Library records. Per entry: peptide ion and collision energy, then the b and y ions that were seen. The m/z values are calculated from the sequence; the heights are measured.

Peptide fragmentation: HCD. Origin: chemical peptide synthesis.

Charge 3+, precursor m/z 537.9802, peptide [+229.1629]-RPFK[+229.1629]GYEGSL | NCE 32
(132.102, 100) [y1]
(193.639, 60) [b1(2+)]
(219.134, 77) [y2]
(276.155, 17) [y3]
(386.271, 23) [b1]
(405.198, 7) [y4]
(522.840, 10) [b5(2+)]
(604.371, 17) [b6(2+)]
(613.835, 13) [y9(2+)]
(668.893, 33) [b7(2+)]
(697.403, 50) [b8(2+)]
(740.919, 40) [b9(2+)]
(1226.662, 10) [y9]

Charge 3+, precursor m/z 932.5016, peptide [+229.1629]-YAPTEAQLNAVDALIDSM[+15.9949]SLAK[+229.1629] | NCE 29
(376.276, 100) [y1]
(393.234, 9) [b1]
(447.313, 79) [y2]
(464.271, 16) [b2]
(560.397, 26) [y3]
(647.429, 44) [y4]
(662.371, 14) [b4]
(791.414, 42) [b5]
(794.464, 14) [y5]
(862.451, 47) [b6]
(881.496, 33) [y6]
(990.509, 70) [b7]
(996.523, 81) [y7]
(1103.593, 44) [b8]
(1109.607, 56) [y8]
(1217.636, 19) [b9]
(1222.691, 16) [y9]
(1288.673, 26) [b10]
(1293.729, 9) [y10]
(1387.742, 19) [b11]
(1408.755, 28) [y11]
(1502.769, 12) [b12]
(1507.824, 12) [y12]
(1573.806, 14) [b13]
(1686.890, 12) [b14]

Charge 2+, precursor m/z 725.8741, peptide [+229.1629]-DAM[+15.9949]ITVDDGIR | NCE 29
(175.119, 26) [y1]
(345.224, 100) [y3]
(416.234, 10) [b2]
(460.251, 56) [y4]
(563.270, 5) [b3]
(575.278, 3) [y5]
(674.347, 5) [y6]
(676.354, 9) [b4]
(775.394, 7) [y7]
(777.401, 5) [b5]
(876.470, 4) [b6]
(888.479, 5) [y8]
(991.497, 14) [b7]
(1106.524, 19) [b8]
(1163.545, 4) [b9]

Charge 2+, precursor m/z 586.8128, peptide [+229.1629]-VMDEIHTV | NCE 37
(110.071, 100) [H immonium]
(118.086, 1) [y1]
(219.134, 7) [y2]
(329.239, 8) [b1]
(356.193, 8) [y3]
(460.279, 5) [b2]
(477.749, 12) [b6(2+)]
(528.273, 12) [b7(2+)]
(575.306, 31) [b3]
(704.349, 83) [b4]
(817.433, 50) [b5]

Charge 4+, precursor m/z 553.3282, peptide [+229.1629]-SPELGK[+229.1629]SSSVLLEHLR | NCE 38
(175.119, 25) [y1]
(213.135, 12) [y3(2+)]
(277.656, 2) [y4(2+)]
(288.203, 14) [y2]
(317.202, 23) [b1]
(334.198, 15) [y5(2+)]
(390.740, 14) [y6(2+)]
(425.262, 44) [y3]
(535.834, 42) [b6(2+)]
(543.298, 58) [b3]
(554.305, 66) [y4]
(579.350, 21) [b7(2+)]
(622.866, 24) [b8(2+)]
(656.382, 7) [b4]
(666.382, 100) [b9(2+)]
(667.389, 89) [y5]
(713.403, 3) [b5]
(715.916, 69) [b10(2+)]
(772.458, 29) [b11(2+)]
(777.962, 7) [y12(2+)]
(780.473, 41) [y6]
(829.000, 4) [b12(2+)]
(834.504, 3) [y13(2+)]
(879.541, 8) [y7]
(893.522, 4) [b13(2+)]
(966.573, 5) [y8]

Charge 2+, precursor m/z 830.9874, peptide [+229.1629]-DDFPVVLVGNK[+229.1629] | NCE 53
(345.197, 38) [b1]
(376.276, 6) [y1]
(460.224, 100) [b2]
(490.319, 2) [y2]
(547.340, 6) [y3]
(607.292, 19) [b3]
(646.409, 2) [y4]
(704.345, 14) [b4]
(803.414, 6) [b5]
(902.482, 2) [b6]

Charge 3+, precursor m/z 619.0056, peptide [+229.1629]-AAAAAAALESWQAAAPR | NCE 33
(175.119, 10) [y1]
(272.172, 36) [y2]
(343.209, 27) [y3]
(414.246, 17) [y4]
(485.283, 39) [y5]
(514.319, 19) [b4]
(585.356, 51) [b5]
(613.342, 35) [y6]
(656.393, 68) [b6]
(727.430, 100) [b7]
(799.421, 30) [y7]
(840.514, 20) [b8]
(886.453, 37) [y8]
(969.557, 9) [b9]
(1015.496, 46) [y9]
(1128.580, 10) [y10]

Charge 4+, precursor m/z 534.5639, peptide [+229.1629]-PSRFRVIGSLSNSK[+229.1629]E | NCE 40
(148.060, 53) [y1]
(285.682, 3) [b3(2+)]
(291.847, 11) [b5(3+)]
(359.216, 17) [b4(2+)]
(410.582, 56) [b9(3+)]
(437.266, 11) [b5(2+)]
(448.277, 25) [b10(3+)]
(477.287, 39) [b11(3+)]
(486.801, 17) [b6(2+)]
(505.318, 89) [y2]
(515.302, 33) [b12(3+)]
(544.312, 6) [b13(3+)]
(571.853, 14) [b8(2+)]
(592.350, 100) [y3]
(615.369, 64) [b9(2+)]
(663.398, 22) [b14(3+)]
(671.911, 25) [b10(2+)]
(715.427, 36) [b11(2+)]
(772.449, 25) [b12(2+)]
(793.425, 22) [y5]
(815.965, 8) [b13(2+)]

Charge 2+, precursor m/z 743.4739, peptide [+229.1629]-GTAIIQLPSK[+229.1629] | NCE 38
(287.192, 9) [b1]
(376.276, 24) [y1]
(388.239, 17) [b2]
(459.276, 45) [b3]
(463.308, 6) [y2]
(560.361, 100) [y3]
(572.361, 55) [b4]
(673.445, 24) [y4]
(685.445, 31) [b5]
(801.503, 15) [y5]
(813.503, 49) [b6]
(914.587, 14) [y6]
(926.587, 24) [b7]
(1027.671, 4) [y7]
(1098.708, 2) [y8]
(1110.672, 1) [b9]
(1199.756, 1) [y9]

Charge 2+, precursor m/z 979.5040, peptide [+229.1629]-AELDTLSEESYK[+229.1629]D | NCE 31
(301.207, 31) [b1]
(430.250, 47) [b2]
(491.303, 30) [y2]
(543.334, 30) [b3]
(654.366, 15) [y3]
(658.361, 100) [b4]
(741.398, 34) [y4]
(759.409, 27) [b5]
(870.441, 21) [y5]
(872.493, 31) [b6]
(912.985, 47) [b12(2+)]
(959.525, 12) [b7]
(999.483, 7) [y6]
(1086.515, 22) [y7]
(1088.567, 10) [b8]
(1199.599, 13) [y8]
(1217.610, 12) [b9]
(1300.647, 27) [y9]
(1415.674, 9) [y10]

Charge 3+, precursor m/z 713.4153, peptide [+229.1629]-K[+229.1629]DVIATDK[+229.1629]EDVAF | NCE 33
(166.086, 11) [y1]
(237.123, 8) [y2]
(294.218, 3) [b1(2+)]
(351.731, 100) [b2(2+)]
(401.265, 37) [b3(2+)]
(457.807, 29) [b4(2+)]
(493.326, 19) [b5(2+)]
(543.850, 4) [b6(2+)]
(587.428, 3) [b1]
(601.363, 25) [b7(2+)]
(702.455, 6) [b2]
(779.992, 3) [b8(2+)]
(801.523, 4) [b3]
(844.513, 1) [b9(2+)]
(902.027, 9) [b10(2+)]
(914.608, 3) [b4]
(937.519, 8) [y6]
(985.645, 3) [b5]
(987.080, 3) [b12(2+)]
(1052.546, 3) [y7]
(1153.594, 3) [y8]
(1201.719, 3) [b7]
(1224.631, 5) [y9]
(1436.783, 3) [y11]